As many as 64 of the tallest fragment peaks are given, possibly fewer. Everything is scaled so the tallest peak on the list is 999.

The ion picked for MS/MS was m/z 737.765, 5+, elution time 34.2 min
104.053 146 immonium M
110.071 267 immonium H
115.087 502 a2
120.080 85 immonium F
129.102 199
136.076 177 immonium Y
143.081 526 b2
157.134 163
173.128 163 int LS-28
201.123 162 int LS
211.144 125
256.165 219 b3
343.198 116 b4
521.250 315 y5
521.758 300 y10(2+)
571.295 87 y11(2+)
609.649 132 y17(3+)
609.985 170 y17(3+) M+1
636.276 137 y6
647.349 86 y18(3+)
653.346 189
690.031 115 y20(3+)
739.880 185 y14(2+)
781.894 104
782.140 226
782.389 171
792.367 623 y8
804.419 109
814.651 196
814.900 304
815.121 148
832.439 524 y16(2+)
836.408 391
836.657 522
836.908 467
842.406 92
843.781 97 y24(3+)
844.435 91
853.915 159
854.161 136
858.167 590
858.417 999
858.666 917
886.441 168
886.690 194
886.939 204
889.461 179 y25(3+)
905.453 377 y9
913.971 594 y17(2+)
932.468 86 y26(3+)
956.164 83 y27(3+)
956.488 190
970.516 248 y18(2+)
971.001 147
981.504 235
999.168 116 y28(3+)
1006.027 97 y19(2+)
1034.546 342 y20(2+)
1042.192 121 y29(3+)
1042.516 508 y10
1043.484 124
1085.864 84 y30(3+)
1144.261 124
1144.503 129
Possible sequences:
#1 AALSSMEEAEHFNSLGALYGKTVHVHLGVDTGMGR (prob. 0.99)
PTMs: none
Matched intensity: 50%
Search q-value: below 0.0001
Protein: Alanine racemase (Amuc_1850, B2UN53)
Location: 103-137
Neutral mass: 3683.789 Da
Residues the ladder does not order: F12-L15, G20-K21, T22-H24, G28-V29, T31-R35

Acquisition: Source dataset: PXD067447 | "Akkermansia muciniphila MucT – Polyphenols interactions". The analysed material came from Akkermansia muciniphila ATCC BAA-835. Sample details: strain: MucT (ATCC BAA-835); material: cells; medium: basal medium; treatment: vehicle control; time: 21 h. Proteins were subjected to digestion with trypsin. These are HCD spectra acquired on Orbitrap Exploris 480.